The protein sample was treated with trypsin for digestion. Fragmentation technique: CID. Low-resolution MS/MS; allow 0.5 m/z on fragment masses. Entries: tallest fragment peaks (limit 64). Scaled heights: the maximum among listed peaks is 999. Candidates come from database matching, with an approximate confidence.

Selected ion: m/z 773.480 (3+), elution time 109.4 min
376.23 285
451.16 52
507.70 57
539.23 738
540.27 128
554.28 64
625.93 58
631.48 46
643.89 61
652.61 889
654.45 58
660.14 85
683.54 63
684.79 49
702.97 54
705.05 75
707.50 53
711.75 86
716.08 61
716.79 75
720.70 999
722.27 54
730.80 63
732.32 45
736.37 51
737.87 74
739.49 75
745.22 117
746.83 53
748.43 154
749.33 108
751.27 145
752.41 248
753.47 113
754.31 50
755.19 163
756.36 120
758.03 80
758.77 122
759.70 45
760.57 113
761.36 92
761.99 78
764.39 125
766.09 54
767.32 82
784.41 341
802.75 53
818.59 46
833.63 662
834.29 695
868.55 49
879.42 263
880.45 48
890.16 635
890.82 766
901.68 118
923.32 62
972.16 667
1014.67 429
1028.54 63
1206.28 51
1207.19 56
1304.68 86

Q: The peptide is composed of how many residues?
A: Number of residues: 18.

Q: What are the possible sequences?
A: [+229.1629]-IVGLAAFLPTNLGAVIYK[+229.1629]
P(correct): 0.99
Other contenders: none in contention

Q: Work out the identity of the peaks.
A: [(376.23, "y1"), (539.23, "y2"), (540.27, "y2 isotope"), (652.61, "y3 or y10²⁺"), (683.54, "b5"), (720.70, "b12²⁺"), (736.37, "b6-H2O"), (751.27, "y4"), (784.41, "b14²⁺"), (818.59, "y13²⁺"), (834.29, "b15²⁺"), (879.42, "y6"), (880.45, "y6 isotope"), (890.82, "b16²⁺"), (901.68, "b7 or y15-H2O²⁺"), (972.16, "b17²⁺"), (1014.67, "b8"), (1304.68, "y10")]

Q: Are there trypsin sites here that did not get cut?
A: None.

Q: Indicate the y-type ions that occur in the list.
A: y1, y2, y4, y6, y10 and y13.